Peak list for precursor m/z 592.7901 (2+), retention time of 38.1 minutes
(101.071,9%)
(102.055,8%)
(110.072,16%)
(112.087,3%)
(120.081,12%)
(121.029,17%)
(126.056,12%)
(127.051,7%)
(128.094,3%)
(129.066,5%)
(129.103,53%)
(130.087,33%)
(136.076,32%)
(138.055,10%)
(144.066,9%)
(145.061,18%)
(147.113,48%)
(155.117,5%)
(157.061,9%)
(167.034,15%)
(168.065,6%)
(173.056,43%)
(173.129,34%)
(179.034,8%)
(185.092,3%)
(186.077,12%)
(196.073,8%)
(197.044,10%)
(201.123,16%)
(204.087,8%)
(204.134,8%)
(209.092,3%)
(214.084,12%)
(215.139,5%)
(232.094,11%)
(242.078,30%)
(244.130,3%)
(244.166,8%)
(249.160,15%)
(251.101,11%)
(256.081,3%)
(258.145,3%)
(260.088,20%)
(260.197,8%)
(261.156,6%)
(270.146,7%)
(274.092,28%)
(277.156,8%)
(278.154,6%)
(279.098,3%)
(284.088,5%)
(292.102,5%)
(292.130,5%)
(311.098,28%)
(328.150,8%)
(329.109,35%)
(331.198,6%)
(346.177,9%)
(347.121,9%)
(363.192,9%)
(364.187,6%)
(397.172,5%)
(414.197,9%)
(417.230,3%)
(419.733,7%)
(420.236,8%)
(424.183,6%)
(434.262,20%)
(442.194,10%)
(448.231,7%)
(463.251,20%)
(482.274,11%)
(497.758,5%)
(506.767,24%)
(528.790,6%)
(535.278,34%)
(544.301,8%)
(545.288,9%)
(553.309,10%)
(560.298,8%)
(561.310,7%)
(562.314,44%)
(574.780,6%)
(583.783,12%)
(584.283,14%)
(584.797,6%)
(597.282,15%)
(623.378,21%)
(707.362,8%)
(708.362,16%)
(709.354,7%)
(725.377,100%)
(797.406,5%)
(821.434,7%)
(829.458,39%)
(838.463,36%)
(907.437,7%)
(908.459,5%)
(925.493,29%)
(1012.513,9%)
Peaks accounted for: imm. Q at 101.071; imm. R-NH3 at 112.087; y1-H2O at 129.103; y1-NH3 at 130.087; imm. Y at 136.076; a2 at 145.061; y1 at 147.113; b2 at 173.056; internal SL-CO at 173.129; internal SL at 201.123; a3 at 232.094; b3-H2O at 242.078; internal LY-CO at 249.160; b3 at 260.088; internal LY at 277.156; y2 at 278.154; internal YQ at 292.130; b4-H2O at 329.109; internal SLY-H2O at 346.177; b4 at 347.121; y5 2+ at 363.192; internal SLY at 364.187; y3-NH3 at 417.230; y6 2+ at 419.733; y6 2+ iso1 at 420.236; b5-H2O at 442.194; internal YQR at 448.231; y7 2+ at 463.251; y8-H2O 2+ at 497.758; y8 2+ at 506.767; y9 2+ at 535.278; y4-H2O at 544.301; y4-NH3 at 545.288; y4 at 562.314; precursor-H2O 2+ at 583.783; precursor-NH3 2+ at 584.283; y5 at 725.377; y6-NH3 at 821.434; y6 at 838.463; b8 at 907.437; y7 at 925.493
Candidate: DGSSLYQRMK
Estimated probability: 99%
Runners-up: none in contention
Elemental formula: C49H81N15O17S | Precursor error: +0.1 ppm | Matched intensity: 60% | Protein's organism: Homo sapiens | Order not fixed by the main ion series: Q7-R8

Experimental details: In terms of species, the sample is from Homo sapiens. Experimental condition: method: Q Exactive, LC-MS/MS. Digestion enzyme: trypsin. Method used for fragmentation: HCD.